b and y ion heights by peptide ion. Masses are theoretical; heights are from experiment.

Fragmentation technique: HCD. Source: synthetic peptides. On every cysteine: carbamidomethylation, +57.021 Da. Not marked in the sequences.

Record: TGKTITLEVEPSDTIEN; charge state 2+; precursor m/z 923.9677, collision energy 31
productMz = 1472.75; ab = 14.1; annotation = b_14
productMz = 1072.59; ab = 98.4; annotation = b_10
productMz = 943.55; ab = 56.2; annotation = b_9
productMz = 904.39; ab = 18.8; annotation = y_8
productMz = 844.48; ab = 43.8; annotation = b_8
productMz = 775.35; ab = 100.0; annotation = y_7
productMz = 736.88; ab = 21.9; annotation = b_14++
productMz = 715.43; ab = 60.9; annotation = b_7
productMz = 602.35; ab = 31.2; annotation = b_6
productMz = 501.30; ab = 40.6; annotation = b_5
productMz = 388.22; ab = 25.0; annotation = b_4
productMz = 375.19; ab = 14.1; annotation = y_3
productMz = 287.17; ab = 15.6; annotation = b_3
productMz = 262.10; ab = 48.4; annotation = y_2
productMz = 133.06; ab = 39.1; annotation = y_1

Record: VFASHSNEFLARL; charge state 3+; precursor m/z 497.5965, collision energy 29
productMz = 1173.60; ab = 2.0; annotation = y_10
productMz = 1086.57; ab = 3.0; annotation = y_9
productMz = 1019.46; ab = 1.0; annotation = b_9
productMz = 949.51; ab = 30.0; annotation = y_8
productMz = 872.39; ab = 7.0; annotation = b_8
productMz = 862.48; ab = 14.0; annotation = y_7
productMz = 748.44; ab = 8.0; annotation = y_6
productMz = 696.36; ab = 100.0; annotation = y_12++
productMz = 622.82; ab = 99.0; annotation = y_11++
productMz = 619.39; ab = 20.0; annotation = y_5
productMz = 587.30; ab = 30.0; annotation = y_10++
productMz = 566.77; ab = 4.0; annotation = b_10++
productMz = 543.79; ab = 47.0; annotation = y_9++
productMz = 472.32; ab = 27.0; annotation = y_4
productMz = 436.70; ab = 1.0; annotation = b_8++
productMz = 359.24; ab = 21.0; annotation = y_3
productMz = 288.20; ab = 5.0; annotation = y_2
productMz = 247.14; ab = 19.0; annotation = b_2
productMz = 132.10; ab = 7.0; annotation = y_1

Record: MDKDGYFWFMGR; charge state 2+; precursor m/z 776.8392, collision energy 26
productMz = 1421.63; ab = 2.0; annotation = y_11
productMz = 1306.60; ab = 3.0; annotation = y_10
productMz = 1178.51; ab = 62.0; annotation = y_9
productMz = 1063.48; ab = 59.0; annotation = y_8
productMz = 1043.43; ab = 7.0; annotation = b_8
productMz = 1006.46; ab = 18.0; annotation = y_7
productMz = 857.35; ab = 13.0; annotation = b_7
productMz = 843.40; ab = 54.0; annotation = y_6
productMz = 711.32; ab = 37.0; annotation = y_11++
productMz = 710.28; ab = 21.0; annotation = b_6
productMz = 696.33; ab = 37.0; annotation = y_5
productMz = 653.81; ab = 100.0; annotation = y_10++
productMz = 547.22; ab = 6.0; annotation = b_5
productMz = 510.25; ab = 25.0; annotation = y_4
productMz = 490.20; ab = 32.0; annotation = b_4
productMz = 375.17; ab = 7.0; annotation = b_3
productMz = 363.18; ab = 14.0; annotation = y_3
productMz = 247.07; ab = 4.0; annotation = b_2
productMz = 232.14; ab = 13.0; annotation = y_2
productMz = 175.12; ab = 3.0; annotation = y_1

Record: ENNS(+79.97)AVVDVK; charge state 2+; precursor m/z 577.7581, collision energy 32
productMz = 911.42; ab = 4.0; annotation = y_8
productMz = 797.38; ab = 7.0; annotation = y_7
productMz = 695.24; ab = 2.0; annotation = b_6
productMz = 630.38; ab = 17.0; annotation = y_6
productMz = 559.34; ab = 38.0; annotation = y_5
productMz = 460.28; ab = 65.0; annotation = y_4
productMz = 456.22; ab = 1.0; annotation = y_8++
productMz = 361.21; ab = 53.0; annotation = y_3
productMz = 358.14; ab = 2.0; annotation = b_3
productMz = 246.18; ab = 100.0; annotation = y_2
productMz = 244.09; ab = 10.0; annotation = b_2
productMz = 147.11; ab = 40.0; annotation = y_1

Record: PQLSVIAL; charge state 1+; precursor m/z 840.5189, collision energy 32
productMz = 709.42; ab = 7.0; annotation = b_7
productMz = 638.39; ab = 20.0; annotation = b_6
productMz = 525.30; ab = 34.0; annotation = b_5
productMz = 426.23; ab = 43.0; annotation = b_4
productMz = 339.20; ab = 69.0; annotation = b_3
productMz = 316.22; ab = 2.0; annotation = y_3
productMz = 226.12; ab = 100.0; annotation = b_2

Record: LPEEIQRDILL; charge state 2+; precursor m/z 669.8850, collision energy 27
productMz = 1225.68; ab = 11.8; annotation = y_10
productMz = 1207.67; ab = 5.9; annotation = b_10
productMz = 1128.63; ab = 25.9; annotation = y_9
productMz = 1094.58; ab = 43.5; annotation = b_9
productMz = 999.58; ab = 15.3; annotation = y_8
productMz = 981.50; ab = 20.0; annotation = b_8
productMz = 870.54; ab = 14.1; annotation = y_7
productMz = 866.47; ab = 3.5; annotation = b_7
productMz = 757.46; ab = 18.8; annotation = y_6
productMz = 710.37; ab = 3.5; annotation = b_6
productMz = 629.40; ab = 8.2; annotation = y_5
productMz = 613.34; ab = 100.0; annotation = y_10++
productMz = 604.34; ab = 62.4; annotation = b_10++
productMz = 582.31; ab = 7.1; annotation = b_5
productMz = 547.80; ab = 100.0; annotation = b_9++
productMz = 491.25; ab = 58.8; annotation = b_8++
productMz = 469.23; ab = 12.9; annotation = b_4
productMz = 340.19; ab = 5.9; annotation = b_3
productMz = 245.19; ab = 29.4; annotation = y_2
productMz = 211.14; ab = 10.6; annotation = b_2
productMz = 132.10; ab = 10.6; annotation = y_1

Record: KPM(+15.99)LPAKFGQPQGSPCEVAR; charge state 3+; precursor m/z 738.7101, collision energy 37
productMz = 1728.85; ab = 3.0; annotation = y_16
productMz = 1631.80; ab = 1.0; annotation = y_15
productMz = 1560.76; ab = 1.0; annotation = y_14
productMz = 1432.66; ab = 8.0; annotation = y_13
productMz = 1285.60; ab = 14.0; annotation = y_12
productMz = 1228.57; ab = 2.0; annotation = y_11
productMz = 1114.61; ab = 3.0; annotation = b_10
productMz = 1100.52; ab = 100.0; annotation = y_10
productMz = 1003.46; ab = 23.0; annotation = y_9
productMz = 921.47; ab = 2.0; annotation = y_17++
productMz = 875.40; ab = 77.0; annotation = y_8
productMz = 864.93; ab = 8.0; annotation = y_16++
productMz = 818.38; ab = 18.0; annotation = y_7
productMz = 782.46; ab = 5.0; annotation = b_7
productMz = 780.88; ab = 4.0; annotation = y_14++
productMz = 731.35; ab = 59.0; annotation = y_6
productMz = 670.36; ab = 1.0; annotation = b_12++
productMz = 654.36; ab = 20.0; annotation = b_6
productMz = 634.30; ab = 9.0; annotation = y_5
productMz = 583.33; ab = 1.0; annotation = b_5
productMz = 557.81; ab = 1.0; annotation = b_10++
productMz = 550.76; ab = 14.0; annotation = y_10++
productMz = 493.78; ab = 1.0; annotation = b_9++
productMz = 486.27; ab = 13.0; annotation = b_4
productMz = 474.27; ab = 7.0; annotation = y_4
productMz = 465.27; ab = 2.0; annotation = b_8++
productMz = 373.19; ab = 5.0; annotation = b_3
productMz = 366.18; ab = 14.0; annotation = y_6++
productMz = 345.22; ab = 13.0; annotation = y_3
productMz = 292.17; ab = 1.0; annotation = b_5++
productMz = 246.16; ab = 7.0; annotation = y_2
productMz = 226.15; ab = 11.0; annotation = b_2
productMz = 175.12; ab = 22.0; annotation = y_1

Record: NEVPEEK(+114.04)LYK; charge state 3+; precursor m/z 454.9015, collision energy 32
productMz = 1020.54; ab = 7.0; annotation = y_7
productMz = 923.48; ab = 17.0; annotation = y_6
productMz = 794.44; ab = 15.0; annotation = y_5
productMz = 665.40; ab = 9.0; annotation = y_4
productMz = 560.31; ab = 3.0; annotation = y_8++
productMz = 510.77; ab = 100.0; annotation = y_7++
productMz = 440.21; ab = 1.0; annotation = b_4
productMz = 423.26; ab = 11.0; annotation = y_3
productMz = 343.16; ab = 16.0; annotation = b_3
productMz = 310.18; ab = 22.0; annotation = y_2
productMz = 244.09; ab = 33.0; annotation = b_2
productMz = 147.11; ab = 21.0; annotation = y_1

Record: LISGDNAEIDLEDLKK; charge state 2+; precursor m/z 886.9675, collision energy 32
productMz = 1546.76; ab = 100.0; annotation = y_14
productMz = 1459.73; ab = 27.0; annotation = y_13
productMz = 1402.71; ab = 12.0; annotation = y_12
productMz = 1385.64; ab = 2.0; annotation = b_13
productMz = 1287.68; ab = 26.0; annotation = y_11
productMz = 1173.64; ab = 47.0; annotation = y_10
productMz = 1102.60; ab = 71.0; annotation = y_9
productMz = 1028.49; ab = 6.0; annotation = b_10
productMz = 973.56; ab = 73.0; annotation = y_8
productMz = 913.46; ab = 4.0; annotation = b_9
productMz = 860.47; ab = 77.0; annotation = y_7
productMz = 830.43; ab = 9.0; annotation = y_15++
productMz = 800.38; ab = 10.0; annotation = b_8
productMz = 773.88; ab = 52.0; annotation = y_14++
productMz = 745.45; ab = 50.0; annotation = y_6
productMz = 730.37; ab = 8.0; annotation = y_13++
productMz = 701.86; ab = 4.0; annotation = y_12++
productMz = 671.34; ab = 10.0; annotation = b_7
productMz = 644.34; ab = 10.0; annotation = y_11++
productMz = 632.36; ab = 26.0; annotation = y_5
productMz = 587.32; ab = 3.0; annotation = y_10++
productMz = 503.32; ab = 34.0; annotation = y_4
productMz = 486.26; ab = 7.0; annotation = b_5
productMz = 388.29; ab = 26.0; annotation = y_3
productMz = 314.21; ab = 13.0; annotation = b_3
productMz = 275.21; ab = 28.0; annotation = y_2
productMz = 227.18; ab = 69.0; annotation = b_2
productMz = 147.11; ab = 15.0; annotation = y_1